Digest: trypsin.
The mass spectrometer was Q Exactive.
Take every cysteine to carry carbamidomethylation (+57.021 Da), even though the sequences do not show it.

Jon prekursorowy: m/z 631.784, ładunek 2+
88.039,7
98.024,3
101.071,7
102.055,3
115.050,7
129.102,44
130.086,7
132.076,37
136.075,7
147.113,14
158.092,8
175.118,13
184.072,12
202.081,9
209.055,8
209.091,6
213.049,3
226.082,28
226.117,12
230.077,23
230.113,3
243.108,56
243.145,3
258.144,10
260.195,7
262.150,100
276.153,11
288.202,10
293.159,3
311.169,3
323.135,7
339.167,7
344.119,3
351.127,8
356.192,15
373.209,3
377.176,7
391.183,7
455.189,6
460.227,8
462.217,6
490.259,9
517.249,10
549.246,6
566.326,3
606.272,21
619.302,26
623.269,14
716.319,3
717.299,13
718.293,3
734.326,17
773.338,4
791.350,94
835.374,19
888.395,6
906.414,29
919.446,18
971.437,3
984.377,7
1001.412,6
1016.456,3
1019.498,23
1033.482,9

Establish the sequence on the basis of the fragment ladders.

In neutral form, the 2+ precursor at m/z 631.784 has a mass of 1261.553 Da.

y-ion ladder, read starting at the C-terminus, from H2O plus a proton (19.018):
y1 175.118: +156.100 = R
y2 262.150: +87.032 = S
y3 377.176: +115.026 = D
y4 490.259: +113.083 = L/I
y5 619.302: +129.043 = E
y6 734.326: +115.024 = D
y7 791.350: +57.024 = G
y8 919.446: +128.096 = K
y9 1033.482: +114.036 = N
Intact peptide (MH+) less the final y ion: 229.08 = a gap that fits D + N (order open)

b series read N-terminus first; origin at a proton (1.007):
b2 230.077: +229.070 = a gap that fits D + N (order open)
b3 344.119: +114.042 = N
b ion 1001.412: +657.293 = an unread stretch
Last b ion to whole peptide (MH+, less water): 243.14 = a gap that fits D + K, or R + S (order open)

Combined: [gap 229.070]NKGDELDSR. These steps give only the mass of each gap. L is written for L/I.

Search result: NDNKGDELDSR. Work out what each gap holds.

Gap 229.070 -> ND (229.070)
Whole peptide: calculated 1261.553 Da, measured 1261.553.

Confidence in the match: near certain
Annotated peaks:
D immonium 88.04
E immonium 102.06
y1-NH3 158.09
y1 175.12
a2 202.08
b2-NH3 213.05
b2 230.08
internal NK 243.15
y2 262.15
b3 344.12
y3 377.18
b4-NH3 455.19
y8^2 460.23
y4 490.26
y9^2 517.25
y5 619.30
precursor-NH3^2 623.27
y6-H2O 716.32
y6-NH3 717.30
y6 734.33
y7-H2O 773.34
y7 791.35
y8 919.45
b9 1001.41
y9-NH3 1016.46
y9 1033.48
Likely interfering peptide: NQIATQGSADEK, charge 2, m/z 631.30; its peaks: y1 147.11, b2 243.11, y2 276.15, b3 356.19, y3 391.18, y4 462.22, y5 549.25, y6 606.27, y8 835.37, y9 906.41, y10 1019.50